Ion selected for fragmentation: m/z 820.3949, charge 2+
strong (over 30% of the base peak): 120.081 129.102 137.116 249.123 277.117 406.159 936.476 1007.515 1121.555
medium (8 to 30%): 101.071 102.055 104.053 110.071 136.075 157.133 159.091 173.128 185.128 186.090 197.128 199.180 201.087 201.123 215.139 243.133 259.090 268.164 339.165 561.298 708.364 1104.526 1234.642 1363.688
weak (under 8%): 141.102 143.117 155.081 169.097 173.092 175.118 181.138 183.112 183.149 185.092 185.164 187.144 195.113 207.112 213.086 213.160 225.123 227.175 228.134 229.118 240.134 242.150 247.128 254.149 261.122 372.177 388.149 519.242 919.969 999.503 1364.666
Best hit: FEELNADLFRGTLD
Match probability: 90%
Other candidates: none close
Calculated mass: 1638.7890 Da | Precursor error: -8.4 ppm | Source protein: Heat shock cognate 71 kDa protein (HSPA8, P11142) | Location: 302-315 | Measured neutral mass: 1638.775 Da
Identified fragments: 102.055 = immonium E, 120.081 = immonium F, 187.144 = internal-TL-CO, 197.128 = internal-TL-H2O, 215.139 = internal-TL, 225.123 = internal-EL-H2O, 228.134 = internal-LN, 229.118 = y(2)-H2O, 243.133 = internal-EL, 247.128 = y(2), 249.123 = a(2), 259.090 = internal-EE, 277.117 = b(2), 372.177 = internal-EEL, 388.149 = b(3)-H2O, 406.159 = b(3), 519.242 = b(4), 561.298 = y(5), 708.364 = y(6), 936.476 = y(8), 1007.515 = y(9), 1104.526 = y(10)-NH3, 1121.555 = y(10), 1234.642 = y(11), 1363.688 = y(12)

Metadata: The biological material was derived from Homo sapiens. Sample details: material: cell lysate; method: SILAC, Q Exactive; silac pair: MCF-10A vs MCF-7. Fragmentation technique: HCD.